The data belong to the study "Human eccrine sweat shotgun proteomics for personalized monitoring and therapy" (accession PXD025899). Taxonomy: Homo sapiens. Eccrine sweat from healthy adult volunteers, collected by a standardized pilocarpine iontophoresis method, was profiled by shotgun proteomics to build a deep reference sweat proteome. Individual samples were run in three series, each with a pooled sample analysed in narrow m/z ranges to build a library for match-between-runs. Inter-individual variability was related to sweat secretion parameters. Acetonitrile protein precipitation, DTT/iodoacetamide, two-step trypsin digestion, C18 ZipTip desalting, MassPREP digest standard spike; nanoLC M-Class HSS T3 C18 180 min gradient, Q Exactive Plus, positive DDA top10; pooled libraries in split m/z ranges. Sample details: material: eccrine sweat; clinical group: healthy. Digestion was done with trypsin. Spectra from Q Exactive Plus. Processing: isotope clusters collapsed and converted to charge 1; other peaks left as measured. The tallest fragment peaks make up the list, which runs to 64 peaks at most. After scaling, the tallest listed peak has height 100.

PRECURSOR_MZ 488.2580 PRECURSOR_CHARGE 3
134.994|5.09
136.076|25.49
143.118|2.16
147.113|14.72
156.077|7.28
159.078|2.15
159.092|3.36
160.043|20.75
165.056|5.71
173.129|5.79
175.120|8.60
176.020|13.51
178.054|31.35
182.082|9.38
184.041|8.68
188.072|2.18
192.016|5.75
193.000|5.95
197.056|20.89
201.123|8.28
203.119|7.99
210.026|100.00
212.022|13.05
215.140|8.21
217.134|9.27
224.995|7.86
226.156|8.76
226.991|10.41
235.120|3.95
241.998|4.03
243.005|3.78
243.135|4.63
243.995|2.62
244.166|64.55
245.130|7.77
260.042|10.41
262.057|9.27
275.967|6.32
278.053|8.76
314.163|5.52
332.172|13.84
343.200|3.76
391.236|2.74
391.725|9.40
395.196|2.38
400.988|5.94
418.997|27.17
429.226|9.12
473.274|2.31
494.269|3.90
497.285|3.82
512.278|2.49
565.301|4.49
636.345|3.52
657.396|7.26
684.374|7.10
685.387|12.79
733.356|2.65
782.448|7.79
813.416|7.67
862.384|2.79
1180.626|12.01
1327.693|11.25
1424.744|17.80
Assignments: no ion series assigned
Best hit: no confident match
Measured neutral mass: 1461.752 Da